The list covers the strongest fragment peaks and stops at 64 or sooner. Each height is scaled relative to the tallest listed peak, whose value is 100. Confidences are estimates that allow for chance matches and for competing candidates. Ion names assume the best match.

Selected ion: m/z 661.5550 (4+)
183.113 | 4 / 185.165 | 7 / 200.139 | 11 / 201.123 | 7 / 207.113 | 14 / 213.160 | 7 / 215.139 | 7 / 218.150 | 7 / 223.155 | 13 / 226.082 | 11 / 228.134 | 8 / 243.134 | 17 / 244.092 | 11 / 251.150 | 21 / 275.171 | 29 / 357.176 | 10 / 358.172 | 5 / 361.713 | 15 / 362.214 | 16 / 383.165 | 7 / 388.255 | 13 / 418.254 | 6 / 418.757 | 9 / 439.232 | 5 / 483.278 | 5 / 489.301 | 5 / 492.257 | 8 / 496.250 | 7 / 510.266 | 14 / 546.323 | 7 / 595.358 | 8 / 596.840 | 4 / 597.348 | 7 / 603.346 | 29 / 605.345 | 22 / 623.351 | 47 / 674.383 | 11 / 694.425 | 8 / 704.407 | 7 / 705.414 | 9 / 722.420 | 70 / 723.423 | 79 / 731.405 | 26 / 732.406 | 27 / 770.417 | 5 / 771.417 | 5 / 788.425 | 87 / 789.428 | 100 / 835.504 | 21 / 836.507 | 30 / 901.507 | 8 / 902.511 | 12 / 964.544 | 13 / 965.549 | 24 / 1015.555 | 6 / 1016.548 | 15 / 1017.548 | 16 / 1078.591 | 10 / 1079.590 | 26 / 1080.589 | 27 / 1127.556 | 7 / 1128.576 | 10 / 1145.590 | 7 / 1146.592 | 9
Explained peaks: nothing assigned
Sequences that fit: unassigned
Measured neutral mass: 2642.191 Da

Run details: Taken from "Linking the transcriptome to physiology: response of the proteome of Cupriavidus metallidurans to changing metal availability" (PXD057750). Sampled organism(s): Cupriavidus metallidurans CH34. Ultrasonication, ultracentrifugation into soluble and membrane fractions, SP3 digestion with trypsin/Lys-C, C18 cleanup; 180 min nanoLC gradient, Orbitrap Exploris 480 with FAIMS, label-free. The sample: medium: Tris-buffered mineral salt medium with sodium gluconate. Cleavage enzyme: trypsin. Instrument = Orbitrap Exploris 480; fragmentation = HCD.